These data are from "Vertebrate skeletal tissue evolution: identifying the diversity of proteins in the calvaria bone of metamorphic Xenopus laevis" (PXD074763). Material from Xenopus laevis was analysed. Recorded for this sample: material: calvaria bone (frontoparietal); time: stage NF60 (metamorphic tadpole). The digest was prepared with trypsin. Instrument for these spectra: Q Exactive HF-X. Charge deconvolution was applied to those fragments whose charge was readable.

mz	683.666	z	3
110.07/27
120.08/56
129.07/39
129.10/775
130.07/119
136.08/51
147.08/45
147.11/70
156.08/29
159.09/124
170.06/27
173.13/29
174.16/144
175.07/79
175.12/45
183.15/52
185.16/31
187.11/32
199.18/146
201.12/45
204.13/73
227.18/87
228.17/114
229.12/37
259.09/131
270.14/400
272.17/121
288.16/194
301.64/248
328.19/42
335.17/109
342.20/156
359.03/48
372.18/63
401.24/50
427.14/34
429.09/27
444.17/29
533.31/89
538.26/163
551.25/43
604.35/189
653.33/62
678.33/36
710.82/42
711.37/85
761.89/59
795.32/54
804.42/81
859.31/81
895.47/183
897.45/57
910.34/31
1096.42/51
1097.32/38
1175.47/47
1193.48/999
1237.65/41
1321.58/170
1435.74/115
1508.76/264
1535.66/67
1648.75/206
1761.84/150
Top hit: SSILLDVKPWDDETDMGK
Estimated confidence: 99%
Alternative assignments: none close
Modified residues: none
Theoretical neutral mass: 2047.9772 Da
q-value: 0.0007
Fragment annotation: 129.10 -> y1-H2O, 147.08 -> a2, 147.11 -> y1, 159.09 -> imm W, 173.13 -> internal SI-CO, 175.07 -> b2, 187.11 -> y2-NH3, 199.18 -> internal IL-CO, 201.12 -> internal SI, 204.13 -> y2, 227.18 -> internal IL, 228.17 -> internal VK, 229.12 -> internal LD, 270.14 -> b3-H2O, 288.16 -> b3, 328.19 -> internal LDV, 335.17 -> y3, 342.20 -> internal LLD, 401.24 -> b4, 551.25 -> y5, 710.82 -> y12++, 795.32 -> y7, 910.34 -> y8, 1096.42 -> y9, 1175.47 -> y10-H2O, 1193.48 -> y10, 1237.65 -> b11-NH3, 1321.58 -> y11, 1535.66 -> y13, 1648.75 -> y14, 1761.84 -> y15